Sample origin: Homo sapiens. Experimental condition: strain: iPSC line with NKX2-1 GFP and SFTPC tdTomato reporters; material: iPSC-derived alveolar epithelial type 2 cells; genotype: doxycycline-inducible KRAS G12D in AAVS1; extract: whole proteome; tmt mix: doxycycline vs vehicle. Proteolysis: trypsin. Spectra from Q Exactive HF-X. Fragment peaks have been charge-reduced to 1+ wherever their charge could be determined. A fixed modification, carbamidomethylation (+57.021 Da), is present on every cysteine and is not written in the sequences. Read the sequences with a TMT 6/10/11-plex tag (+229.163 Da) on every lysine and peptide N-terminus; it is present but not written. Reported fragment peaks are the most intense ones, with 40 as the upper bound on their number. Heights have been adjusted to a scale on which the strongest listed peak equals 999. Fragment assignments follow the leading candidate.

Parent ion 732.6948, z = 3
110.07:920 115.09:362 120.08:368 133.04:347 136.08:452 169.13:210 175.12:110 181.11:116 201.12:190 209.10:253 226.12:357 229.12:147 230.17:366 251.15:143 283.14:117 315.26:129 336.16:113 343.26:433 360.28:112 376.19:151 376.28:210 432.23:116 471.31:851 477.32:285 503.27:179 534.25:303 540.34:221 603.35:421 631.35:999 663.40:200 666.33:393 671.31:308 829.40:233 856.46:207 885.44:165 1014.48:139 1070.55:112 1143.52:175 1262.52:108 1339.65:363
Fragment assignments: y1 376.28, y2 477.32, y3 663.40, b2 432.23, b3 503.27, b4 666.33, b5 829.40, b9 1262.52, immonium C(cam) 133.04, immonium Y 136.08, whole tag 230.17
Candidates:
1. SDAYYCTGDVTAWTK (secure, 99%)
Chemical formula: C92[13C]8H148N20[15N]2O31S | Calculated mass: 2195.0611 Da | Intensity explained: 25% | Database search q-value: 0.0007 | Stretches of unproven order: S1-D2, C6-D9, V10-A12